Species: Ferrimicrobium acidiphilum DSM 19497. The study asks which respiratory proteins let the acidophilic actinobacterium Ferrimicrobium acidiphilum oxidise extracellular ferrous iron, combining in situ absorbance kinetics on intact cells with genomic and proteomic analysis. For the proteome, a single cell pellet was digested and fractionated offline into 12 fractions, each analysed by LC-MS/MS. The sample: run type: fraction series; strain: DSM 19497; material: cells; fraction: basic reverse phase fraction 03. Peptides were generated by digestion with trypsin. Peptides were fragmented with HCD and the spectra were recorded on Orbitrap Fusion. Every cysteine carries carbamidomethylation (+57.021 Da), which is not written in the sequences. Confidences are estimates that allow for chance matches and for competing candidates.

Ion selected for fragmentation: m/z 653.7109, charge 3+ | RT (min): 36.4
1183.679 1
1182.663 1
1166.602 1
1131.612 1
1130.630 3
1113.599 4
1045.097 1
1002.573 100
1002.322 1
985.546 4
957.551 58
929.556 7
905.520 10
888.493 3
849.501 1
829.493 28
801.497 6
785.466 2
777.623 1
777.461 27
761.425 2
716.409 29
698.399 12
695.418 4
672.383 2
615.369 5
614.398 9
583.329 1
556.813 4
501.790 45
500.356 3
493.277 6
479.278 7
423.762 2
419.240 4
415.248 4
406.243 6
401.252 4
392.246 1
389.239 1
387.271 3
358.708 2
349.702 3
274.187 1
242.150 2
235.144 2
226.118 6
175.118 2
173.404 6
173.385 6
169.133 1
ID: YVRPVTLQPQYNLLVR
Estimated probability: 99%
Precursor mass error: +0.4 ppm
Intensity explained: 89%
Protein match: L-glyceraldehyde 3-phosphate reductase (gpr4, A0A0D8FRD9)
Observed mass: 1958.111 Da
Peptide ends: one end was not made by the enzyme
What each peak is: 175.118: y1+, 274.187: y2+, 387.271: y3+, 500.356: y4+, 614.398: y5+, 777.461: y6+, 389.239: y6++, 905.520: y7+, 1002.573: y8+, 501.790: y8++, 1130.630: y9+, 419.240: b3+, 716.409: b6+, 358.708: b6++, 829.493: b7+, 415.248: b7++, 957.551: b8+, 479.278: b8++, 1182.663: b10+, 888.493: y7-NH3+, 985.546: y8-NH3+, 493.277: y8-NH3++, 1113.599: y9-NH3+, 698.399: b6-H2O+, 349.702: b6-H2O++, 406.243: b7-H2O++, 235.144: a2+, 801.497: a7+, 929.556: a8+, 226.118: int QP, 242.150: int LQ